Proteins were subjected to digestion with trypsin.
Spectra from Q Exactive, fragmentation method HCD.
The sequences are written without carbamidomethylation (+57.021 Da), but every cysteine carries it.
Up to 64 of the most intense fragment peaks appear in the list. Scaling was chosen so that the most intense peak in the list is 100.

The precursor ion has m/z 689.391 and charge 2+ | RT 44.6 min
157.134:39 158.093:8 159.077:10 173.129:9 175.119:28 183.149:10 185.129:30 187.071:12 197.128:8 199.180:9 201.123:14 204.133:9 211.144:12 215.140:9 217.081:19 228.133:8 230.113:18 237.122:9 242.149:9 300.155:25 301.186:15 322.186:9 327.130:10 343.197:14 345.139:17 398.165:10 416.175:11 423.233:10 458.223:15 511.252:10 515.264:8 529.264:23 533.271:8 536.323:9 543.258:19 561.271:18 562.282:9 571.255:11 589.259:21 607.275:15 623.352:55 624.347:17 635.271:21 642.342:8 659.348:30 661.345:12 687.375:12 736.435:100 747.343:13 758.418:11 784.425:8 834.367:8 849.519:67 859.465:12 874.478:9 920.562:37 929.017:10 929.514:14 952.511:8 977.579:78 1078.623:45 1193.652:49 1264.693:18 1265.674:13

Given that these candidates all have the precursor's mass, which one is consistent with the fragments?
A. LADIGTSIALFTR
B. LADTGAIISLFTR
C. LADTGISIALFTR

Candidate B. Ion types: b and y; matched: 8 for A, 16 for B and 11 for C.

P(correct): 0.99
Matched peaks:
157.134 → a2
158.093 → y1-NH3
159.077 → internal TG
173.129 → internal IS-CO
175.119 → y1
185.129 → b2
187.071 → internal AD
201.123 → internal IS
217.081 → internal DT
230.113 → internal TGA
242.149 → internal GAI
300.155 → b3
343.197 → internal TGAI
345.139 → internal ADTG
423.233 → y3
458.223 → b5
511.252 → b6-H2O
529.264 → b6
536.323 → y4
623.352 → y5
642.342 → b7
736.435 → y6
849.519 → y7
920.562 → y8
977.579 → y9
1078.623 → y10
1193.652 → y11
1264.693 → y12